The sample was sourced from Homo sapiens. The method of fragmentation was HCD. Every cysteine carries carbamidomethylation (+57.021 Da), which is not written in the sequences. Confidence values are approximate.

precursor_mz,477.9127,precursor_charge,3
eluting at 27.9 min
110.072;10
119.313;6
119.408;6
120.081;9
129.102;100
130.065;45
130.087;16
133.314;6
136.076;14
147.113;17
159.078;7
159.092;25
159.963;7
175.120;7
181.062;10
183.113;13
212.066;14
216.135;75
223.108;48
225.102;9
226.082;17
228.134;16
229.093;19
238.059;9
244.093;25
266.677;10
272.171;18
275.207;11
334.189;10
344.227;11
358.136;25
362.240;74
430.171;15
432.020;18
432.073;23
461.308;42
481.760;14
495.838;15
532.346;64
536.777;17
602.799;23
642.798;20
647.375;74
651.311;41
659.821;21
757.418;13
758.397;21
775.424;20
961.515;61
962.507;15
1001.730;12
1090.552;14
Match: INNEWQDAVSKK
Confidence: 0.99
Modified residues: none | Precursor error: +0.6 ppm | Matched intensity: 70% | Backbone bonds with an ion: 11 of 11 | Protein's organism: Homo sapiens | Measured neutral mass: 1430.716 Da | Order not fixed by the main ion series: none
Peak identities: y(1)-H2O (129.102), y(1)-NH3 (130.087), y(1) (147.113), imm W (159.092), internal SK (216.135), internal NE-H2O (226.082), b(2) (228.134), internal NN (229.093), internal NE (244.093), y(5)++ (266.677), y(2) (275.207), y(3)-H2O (344.227), internal NNE (358.136), y(3) (362.240), internal NEW (430.171), y(4) (461.308), y(5) (532.346), y(9)-H2O++ (536.777), y(10)++ (602.799), y(6) (647.375), y(11)-NH3++ (651.311), y(11)++ (659.821), y(7)-H2O (757.418), y(7)-NH3 (758.397), y(7) (775.424), y(8) (961.515), y(9) (1090.552)